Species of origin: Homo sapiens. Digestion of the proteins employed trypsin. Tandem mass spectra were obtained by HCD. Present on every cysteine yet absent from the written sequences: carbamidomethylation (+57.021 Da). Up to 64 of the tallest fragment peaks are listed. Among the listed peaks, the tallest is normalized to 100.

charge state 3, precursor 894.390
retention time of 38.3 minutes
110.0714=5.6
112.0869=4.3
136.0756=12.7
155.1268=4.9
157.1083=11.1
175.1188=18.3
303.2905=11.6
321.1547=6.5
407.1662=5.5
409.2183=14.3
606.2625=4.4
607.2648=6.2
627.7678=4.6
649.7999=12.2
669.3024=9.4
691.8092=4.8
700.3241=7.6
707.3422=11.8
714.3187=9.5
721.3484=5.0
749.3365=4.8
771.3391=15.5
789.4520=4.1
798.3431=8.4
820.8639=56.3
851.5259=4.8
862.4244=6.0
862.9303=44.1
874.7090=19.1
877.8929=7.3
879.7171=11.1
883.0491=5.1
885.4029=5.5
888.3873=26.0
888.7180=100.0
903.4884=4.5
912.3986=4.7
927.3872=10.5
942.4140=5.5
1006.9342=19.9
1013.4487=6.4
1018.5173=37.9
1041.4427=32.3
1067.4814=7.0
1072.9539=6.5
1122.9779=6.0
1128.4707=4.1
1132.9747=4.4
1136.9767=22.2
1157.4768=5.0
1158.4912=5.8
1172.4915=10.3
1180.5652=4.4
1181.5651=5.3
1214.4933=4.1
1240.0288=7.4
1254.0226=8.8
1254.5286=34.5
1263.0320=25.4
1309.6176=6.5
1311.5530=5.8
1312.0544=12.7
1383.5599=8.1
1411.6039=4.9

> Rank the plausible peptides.
RPYNSMYETREPTEEEMEAYR (prob. 99%)

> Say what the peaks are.
175.1188 y1 +R, 409.2183 y3 +AY, 669.3024 y5 +ME, 798.3431 y6 +E, 927.3872 y7 +E, 1157.4768 y9 +TE, 1254.5286 y10 +P, 627.7678 y10^2, 1383.5599 y11 +E, 820.8639 y13^2 +TR, 1132.9747 y18^2, 1263.0320 y20^2 +PY, 749.3365 b6, 912.3986 b7 +Y, 1041.4427 b8 +E, 649.7999 b10^2 +TR, 714.3187 b11^2 +E, 877.8929 b14^2 +PTE, 942.4140 b15^2 +E, 1006.9342 b16^2 +E, 1136.9767 b18^2 +ME, 1172.4915 b19^2 +A, 1254.0226 b20^2 +Y, 157.1083 y1-H2O, 321.1547 y2-NH3, 1128.4707 b18-NH3^2, 721.3484 a6, 1013.4487 a8, 888.3873 precursor-H2O^3, 888.7180 precursor-NH3^3, 112.0869 imm(R-NH3), 136.0756 imm(Y)